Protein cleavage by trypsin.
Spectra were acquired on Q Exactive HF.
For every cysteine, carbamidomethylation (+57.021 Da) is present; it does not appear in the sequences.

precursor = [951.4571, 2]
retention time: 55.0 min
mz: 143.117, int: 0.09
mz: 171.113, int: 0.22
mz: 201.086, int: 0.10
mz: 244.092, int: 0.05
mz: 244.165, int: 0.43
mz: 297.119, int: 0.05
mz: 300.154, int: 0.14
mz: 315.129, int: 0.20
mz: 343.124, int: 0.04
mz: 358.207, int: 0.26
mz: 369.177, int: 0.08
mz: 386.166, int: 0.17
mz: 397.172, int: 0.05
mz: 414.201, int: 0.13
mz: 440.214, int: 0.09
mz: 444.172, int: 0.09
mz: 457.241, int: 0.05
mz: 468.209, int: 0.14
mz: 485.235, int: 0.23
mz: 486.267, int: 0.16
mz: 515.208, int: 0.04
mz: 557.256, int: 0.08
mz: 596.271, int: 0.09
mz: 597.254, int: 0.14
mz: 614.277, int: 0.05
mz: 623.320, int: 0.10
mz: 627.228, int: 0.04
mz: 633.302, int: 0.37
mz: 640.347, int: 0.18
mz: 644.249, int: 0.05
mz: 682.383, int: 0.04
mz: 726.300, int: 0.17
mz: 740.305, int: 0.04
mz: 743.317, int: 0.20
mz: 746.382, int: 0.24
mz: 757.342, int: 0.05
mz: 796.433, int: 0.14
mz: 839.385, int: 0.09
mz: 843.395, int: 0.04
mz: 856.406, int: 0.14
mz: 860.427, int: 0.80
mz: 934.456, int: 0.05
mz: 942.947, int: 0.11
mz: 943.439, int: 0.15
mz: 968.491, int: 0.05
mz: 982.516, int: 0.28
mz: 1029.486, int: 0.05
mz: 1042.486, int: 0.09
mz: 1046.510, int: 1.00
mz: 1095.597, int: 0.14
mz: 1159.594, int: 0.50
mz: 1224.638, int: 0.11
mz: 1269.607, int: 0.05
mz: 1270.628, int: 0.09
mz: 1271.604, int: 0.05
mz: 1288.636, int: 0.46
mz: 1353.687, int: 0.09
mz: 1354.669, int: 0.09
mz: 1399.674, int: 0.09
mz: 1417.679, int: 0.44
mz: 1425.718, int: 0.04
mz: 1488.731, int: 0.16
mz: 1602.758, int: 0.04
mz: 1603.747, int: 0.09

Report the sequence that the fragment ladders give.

Converting the precursor at m/z 951.4571 (2+) to neutral mass gives 1900.900 Da.

y-ion ladder, read starting at the C-terminus, from H2O plus a proton (19.018):
y2 244.165: +225.147 = a gap, perhaps K + P
y3 358.207: +114.042 = N
y4 486.267: +128.060 = Q
y5 633.302: +147.035 = M(+15.99)
y6 746.382: +113.080 = L/I
y7 860.427: +114.045 = N
y8 1046.510: +186.083 = W
y9 1159.594: +113.084 = L/I
y10 1288.636: +129.042 = E
y11 1417.679: +129.043 = E
y13 1602.758: +185.079 = a gap, perhaps A + N, or G + Q
MH+ exceeds the last y ion by 299.15, corresponding to a gap, perhaps L/I + W

b series, N-terminal end first, starting from the mass of a proton (1.007):
b2 171.113: +170.106 = a gap, perhaps A + V, or G + L/I
b3 300.154: +129.041 = E
b4 414.201: +114.047 = N
b5 485.235: +71.034 = A
b6 614.277: +129.042 = E
b7 743.317: +129.040 = E
b8 856.406: +113.089 = L/I
b9 1042.486: +186.080 = W
b11 1269.607: +227.121 = a gap, perhaps A + R, or L/I + N, or Q + V

These steps get as far as <170.106>ENAEELWNLM[+15.9949]QN<225.147>, leaving the gaps open. Each L may be isoleucine.

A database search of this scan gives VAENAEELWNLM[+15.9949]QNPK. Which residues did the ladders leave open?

- VA: calculated 170.106, observed 170.106
- PK: calculated 225.148, observed 225.147
Peptide mass: 1900.899 Da (calculated).

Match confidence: 99%
Peak identities: y(2) 244.17, y(3) 358.21, y(4) 486.27, y(5) 633.30, y(6) 746.38, y(7) 860.43, y(8) 1046.51, y(9) 1159.59, y(10) 1288.64, y(11) 1417.68, y(13) 1602.76, b(2) 171.11, b(3) 300.15, b(4) 414.20, b(5) 485.24, b(6) 614.28, b(7) 743.32, b(8) 856.41, b(9) 1042.49, b(11) 1269.61, y(6)-CH4SO 682.38, y(7)-CH4SO 796.43, y(7)-NH3 843.40, y(8)-CH4SO 982.52, y(8)-NH3 1029.49, y(9)-CH4SO 1095.60, y(10)-CH4SO 1224.64, y(10)-H2O 1270.63, y(10)-NH3 1271.60, y(11)-CH4SO 1353.69, y(11)-H2O 1399.67, b(4)-NH3 397.17, b(5)-NH3 468.21, b(6)-H2O 596.27, b(6)-NH3 597.25, b(7)-NH3 726.30, b(8)-NH3 839.39, a(2) 143.12, a(5) 457.24, prec-NH3++ 942.95, AE internal 201.09, EN internal 244.09, AEN-H2O internal 297.12, AEN internal 315.13, AENA internal 386.17, ENAE internal 444.17